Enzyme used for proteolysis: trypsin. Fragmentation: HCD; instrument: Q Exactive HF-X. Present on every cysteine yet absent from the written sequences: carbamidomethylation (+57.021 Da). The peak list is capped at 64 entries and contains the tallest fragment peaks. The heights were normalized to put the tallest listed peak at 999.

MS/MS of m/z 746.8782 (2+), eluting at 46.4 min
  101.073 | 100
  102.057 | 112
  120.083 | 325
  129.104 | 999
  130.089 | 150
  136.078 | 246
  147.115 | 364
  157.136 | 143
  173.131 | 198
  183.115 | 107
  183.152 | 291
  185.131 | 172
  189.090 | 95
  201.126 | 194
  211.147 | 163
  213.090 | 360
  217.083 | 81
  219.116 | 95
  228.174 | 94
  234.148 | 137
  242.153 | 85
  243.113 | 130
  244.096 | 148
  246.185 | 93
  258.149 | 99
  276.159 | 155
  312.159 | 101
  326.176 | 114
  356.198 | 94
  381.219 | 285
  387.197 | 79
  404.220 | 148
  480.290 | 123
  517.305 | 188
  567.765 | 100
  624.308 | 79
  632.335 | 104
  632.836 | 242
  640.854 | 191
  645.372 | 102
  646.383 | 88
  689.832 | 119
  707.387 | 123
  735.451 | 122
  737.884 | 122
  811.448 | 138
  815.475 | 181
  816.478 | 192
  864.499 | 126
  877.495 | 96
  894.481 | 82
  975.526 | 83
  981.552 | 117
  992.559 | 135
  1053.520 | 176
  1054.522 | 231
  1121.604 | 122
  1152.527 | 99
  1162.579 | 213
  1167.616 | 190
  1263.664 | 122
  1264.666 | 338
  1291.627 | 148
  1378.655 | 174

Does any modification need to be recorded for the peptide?
None to report.

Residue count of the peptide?
The peptide has 14 residues.

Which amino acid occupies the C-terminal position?
Lysine, i.e. K.

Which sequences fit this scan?
GANEEQEAALVFSK (0.99)

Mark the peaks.
y1 = 147.12 | y2 = 234.15 | y3 = 381.22 | y4 = 480.29 | y7 = 735.45 | y8 = 864.50 | y9 = 992.56 | y10 = 1121.60 | b3 = 243.11 | y1-H2O = 129.10 | y1-NH3 = 130.09 | y9-NH3 = 975.53 | a2 = 101.07 | Imm-E = 102.06 | Imm-F = 120.08

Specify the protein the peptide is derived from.
beta-glucosidase (CKN69_05180, A0A7Z8D0C9, Carnobacterium divergens), residues 342 to 355; it is shared, with other genes numbering 1.

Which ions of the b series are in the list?
b3.

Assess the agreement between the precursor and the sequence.
Referenced to the computed m/z of 746.8675, the error is +14.3 ppm.

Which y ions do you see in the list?
y1, y2, y3, y4, y7, y8, y9 and y10.